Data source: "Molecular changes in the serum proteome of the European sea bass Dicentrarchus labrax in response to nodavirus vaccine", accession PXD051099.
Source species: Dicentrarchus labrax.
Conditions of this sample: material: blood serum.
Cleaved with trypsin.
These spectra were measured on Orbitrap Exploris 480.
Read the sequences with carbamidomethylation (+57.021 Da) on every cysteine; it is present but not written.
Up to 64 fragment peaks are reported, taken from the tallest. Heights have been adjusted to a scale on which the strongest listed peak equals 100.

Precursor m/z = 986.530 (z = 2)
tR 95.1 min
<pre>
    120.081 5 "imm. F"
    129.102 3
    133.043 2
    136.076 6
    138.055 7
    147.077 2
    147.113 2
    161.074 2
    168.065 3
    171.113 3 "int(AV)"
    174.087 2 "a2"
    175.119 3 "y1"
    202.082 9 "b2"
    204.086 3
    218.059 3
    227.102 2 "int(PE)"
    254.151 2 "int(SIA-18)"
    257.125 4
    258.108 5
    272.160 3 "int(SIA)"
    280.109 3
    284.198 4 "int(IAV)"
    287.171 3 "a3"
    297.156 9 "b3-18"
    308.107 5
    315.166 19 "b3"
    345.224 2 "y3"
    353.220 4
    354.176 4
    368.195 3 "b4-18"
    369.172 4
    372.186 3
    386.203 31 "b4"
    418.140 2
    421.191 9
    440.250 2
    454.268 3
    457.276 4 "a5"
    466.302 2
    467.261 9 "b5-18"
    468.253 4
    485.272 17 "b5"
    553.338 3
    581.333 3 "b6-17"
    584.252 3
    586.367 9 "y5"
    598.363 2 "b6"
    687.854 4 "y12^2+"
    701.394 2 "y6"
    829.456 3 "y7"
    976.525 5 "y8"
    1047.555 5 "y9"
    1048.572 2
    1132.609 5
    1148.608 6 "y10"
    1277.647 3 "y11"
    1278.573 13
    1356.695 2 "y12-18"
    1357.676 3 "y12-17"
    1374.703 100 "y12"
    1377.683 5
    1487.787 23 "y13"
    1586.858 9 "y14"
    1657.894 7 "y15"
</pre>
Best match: NSIAVLPETAFQDLQGLR (confidence 99%)
Modified residues: none | Explained intensity: 73% | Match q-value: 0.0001 | Organism: Dicentrarchus labrax | Order not fixed by the main ion series: N1-S2, L14-Q15, G16-L17